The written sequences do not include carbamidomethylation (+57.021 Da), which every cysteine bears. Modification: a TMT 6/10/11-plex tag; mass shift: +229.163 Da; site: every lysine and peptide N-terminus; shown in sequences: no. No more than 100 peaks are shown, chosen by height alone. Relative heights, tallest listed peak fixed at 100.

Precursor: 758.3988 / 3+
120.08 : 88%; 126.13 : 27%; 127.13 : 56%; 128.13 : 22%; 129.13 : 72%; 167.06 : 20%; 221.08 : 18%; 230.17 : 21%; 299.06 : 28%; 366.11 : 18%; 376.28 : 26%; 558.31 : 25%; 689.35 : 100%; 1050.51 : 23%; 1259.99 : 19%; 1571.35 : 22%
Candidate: EAQMVFDFSALDNSLK
Reliability: 90%
Not ruled out: none
Elemental formula: C96[13C]8H163N21[15N]2O31S
Precursor error: -3.1 ppm
Bonds covered: 4 of 15
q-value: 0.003
Neutral mass: 2272.175 Da
Residues the ladder does not order: E1-Q3, V5-D7, F8-L15
Fragment assignments: 376.28 -> y(1); 558.31 -> b(3); 689.35 -> b(4); 1050.51 -> b(7); 120.08 -> immonium F; 230.17 -> whole tag; 126.13 -> tag reporter; 127.13 -> tag reporter; 128.13 -> tag reporter; 129.13 -> tag reporter

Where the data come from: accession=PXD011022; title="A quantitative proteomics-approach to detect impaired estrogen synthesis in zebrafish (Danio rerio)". The sample analysed here came from Danio rerio. Experimental condition: material: testis; time: 21 days exposure. Proteins were cut into peptides with trypsin. Tandem mass spectra were obtained on Q Exactive.